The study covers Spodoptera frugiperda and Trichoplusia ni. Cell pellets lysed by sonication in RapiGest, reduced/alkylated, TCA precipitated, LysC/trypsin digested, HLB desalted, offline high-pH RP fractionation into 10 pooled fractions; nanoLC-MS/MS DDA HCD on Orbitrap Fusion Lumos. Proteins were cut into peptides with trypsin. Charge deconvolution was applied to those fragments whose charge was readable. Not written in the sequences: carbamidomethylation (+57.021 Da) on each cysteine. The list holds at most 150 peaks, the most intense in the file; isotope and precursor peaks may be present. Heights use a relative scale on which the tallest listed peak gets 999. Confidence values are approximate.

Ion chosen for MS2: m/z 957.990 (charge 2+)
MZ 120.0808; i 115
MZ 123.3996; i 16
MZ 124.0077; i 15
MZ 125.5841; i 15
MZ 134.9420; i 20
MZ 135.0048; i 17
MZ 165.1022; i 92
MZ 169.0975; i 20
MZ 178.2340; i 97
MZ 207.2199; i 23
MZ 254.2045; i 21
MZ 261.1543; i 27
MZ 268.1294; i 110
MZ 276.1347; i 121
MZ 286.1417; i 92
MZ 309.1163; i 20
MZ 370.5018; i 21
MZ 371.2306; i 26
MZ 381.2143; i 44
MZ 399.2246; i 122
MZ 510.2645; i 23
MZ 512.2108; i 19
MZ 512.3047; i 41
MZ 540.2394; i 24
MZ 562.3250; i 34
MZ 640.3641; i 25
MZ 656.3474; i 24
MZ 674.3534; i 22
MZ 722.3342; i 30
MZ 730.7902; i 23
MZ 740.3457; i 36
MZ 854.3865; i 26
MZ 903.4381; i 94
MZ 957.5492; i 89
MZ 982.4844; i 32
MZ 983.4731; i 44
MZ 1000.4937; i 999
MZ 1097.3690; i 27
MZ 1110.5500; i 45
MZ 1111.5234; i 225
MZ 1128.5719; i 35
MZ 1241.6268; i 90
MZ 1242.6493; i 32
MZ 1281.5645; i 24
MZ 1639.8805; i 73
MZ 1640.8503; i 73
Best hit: FQPSTIIQPPEDTSINK
Confidence in the match: highly likely
Modified residues: none
Calculated mass: 1913.9735 Da
Share of listed intensity explained: 73%
Bonds covered: 7 of 16
From protein: Protein suppressor of sable isoform X1 (LOC113498579, A0A7E5W1C9)
Position in protein: 550-566
Observed mass: 1913.965 Da
Interpreted peaks: immonium F 120.0808, y(2) 261.1543, int(PST-H2O) 268.1294, b(2) 276.1347, int(PST) 286.1417, int(PSTI) 399.2246, int(PSTII) 512.3047, y(5) 562.3250, int(PSTIIQ) 640.3641, b(6)-H2O 656.3474, b(6) 674.3534, y(8) 903.4381, y(9)-H2O 982.4844, y(9)-NH3 983.4731, y(9) 1000.4937, y(10)-H2O 1110.5500, y(10)-NH3 1111.5234, y(10) 1128.5719, y(11) 1241.6268, y(15) 1639.8805